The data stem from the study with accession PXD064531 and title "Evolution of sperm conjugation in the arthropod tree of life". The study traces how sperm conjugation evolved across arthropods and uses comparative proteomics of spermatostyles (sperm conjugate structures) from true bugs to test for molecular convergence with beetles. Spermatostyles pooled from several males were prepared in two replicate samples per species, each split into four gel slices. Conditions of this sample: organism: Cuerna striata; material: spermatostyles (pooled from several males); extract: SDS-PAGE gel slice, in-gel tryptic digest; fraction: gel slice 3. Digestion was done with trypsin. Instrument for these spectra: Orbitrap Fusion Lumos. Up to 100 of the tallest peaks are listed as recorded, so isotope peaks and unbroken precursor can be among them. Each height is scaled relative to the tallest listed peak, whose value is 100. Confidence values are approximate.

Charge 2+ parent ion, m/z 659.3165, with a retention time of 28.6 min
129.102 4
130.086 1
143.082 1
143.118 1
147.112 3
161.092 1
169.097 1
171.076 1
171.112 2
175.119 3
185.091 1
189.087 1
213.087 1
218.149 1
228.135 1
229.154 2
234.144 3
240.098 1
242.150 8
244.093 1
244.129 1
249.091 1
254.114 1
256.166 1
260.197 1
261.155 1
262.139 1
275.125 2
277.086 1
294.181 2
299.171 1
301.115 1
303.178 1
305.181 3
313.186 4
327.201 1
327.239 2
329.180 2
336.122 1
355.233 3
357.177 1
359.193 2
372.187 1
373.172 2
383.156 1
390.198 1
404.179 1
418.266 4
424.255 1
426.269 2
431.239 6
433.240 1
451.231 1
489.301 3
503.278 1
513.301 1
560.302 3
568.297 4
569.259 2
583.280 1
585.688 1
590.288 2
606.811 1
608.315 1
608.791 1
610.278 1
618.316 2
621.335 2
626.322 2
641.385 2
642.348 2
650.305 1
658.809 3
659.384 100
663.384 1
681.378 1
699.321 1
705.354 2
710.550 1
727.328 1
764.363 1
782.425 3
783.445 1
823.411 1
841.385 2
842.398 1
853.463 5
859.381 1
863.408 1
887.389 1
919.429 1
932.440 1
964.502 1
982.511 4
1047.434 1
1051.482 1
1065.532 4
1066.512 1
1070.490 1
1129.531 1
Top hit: TSM[Oxidation]EATIHHFK, very strong, 99%
Chemical formula: C57H88N16O18S
Calculated mass: 1316.6183 Da
Mass error: +0.1 ppm
Explained intensity: 16%
Backbone bonds with an ion: 10 of 10
Protein match: Complex I-49kD (g.26513, A0A1B6EN86)
Order not fixed by the main ion series: none
Fragment ions: 129.102 y1-H2O, 130.086 y1-NH3, 147.112 y1, 161.092 a2, 171.076 b2-H2O, 189.087 b2, 294.181 y2, 336.122 b3, 431.239 y3, 568.297 y4, 608.791 y10++, 650.305 p-H2O++, 681.378 y5, 782.425 y6, 853.463 y7, 887.389 b8, 964.502 y8-H2O, 982.511 y8